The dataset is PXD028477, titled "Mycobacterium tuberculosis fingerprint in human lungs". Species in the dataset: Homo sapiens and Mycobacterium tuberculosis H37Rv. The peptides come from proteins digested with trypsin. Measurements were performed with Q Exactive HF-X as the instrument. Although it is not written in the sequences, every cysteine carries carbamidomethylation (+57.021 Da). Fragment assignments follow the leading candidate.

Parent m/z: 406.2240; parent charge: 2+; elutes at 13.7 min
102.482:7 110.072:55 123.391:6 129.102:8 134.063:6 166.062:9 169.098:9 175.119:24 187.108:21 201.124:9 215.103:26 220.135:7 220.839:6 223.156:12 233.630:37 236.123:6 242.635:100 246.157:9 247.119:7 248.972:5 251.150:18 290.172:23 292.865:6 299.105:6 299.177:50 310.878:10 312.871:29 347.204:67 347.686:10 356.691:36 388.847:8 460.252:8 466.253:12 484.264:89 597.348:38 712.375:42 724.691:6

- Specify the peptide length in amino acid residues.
  Length: 7 residues.

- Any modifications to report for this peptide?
  No, none to report.

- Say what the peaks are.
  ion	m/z
y1 +R	175.12
y2 +A	246.16
y3 +T	347.20
y4 +H	484.26
y4 2+	242.64
y5 +I	597.35
y5 2+	299.18
y6 +D	712.38
y6 2+	356.69
b2 +VD	215.10
y4-H2O	466.25
y4-H2O 2+	233.63
y5-H2O 2+	290.17
y6-H2O 2+	347.69
a2	187.11
internal IH-CO	223.16
internal IH	251.15
Imm-H	110.07

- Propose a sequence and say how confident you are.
  VDIHTAR 0.99

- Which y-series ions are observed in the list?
  y1, y2, y3, y4, y5 and y6.

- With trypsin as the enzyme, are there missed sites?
  Zero.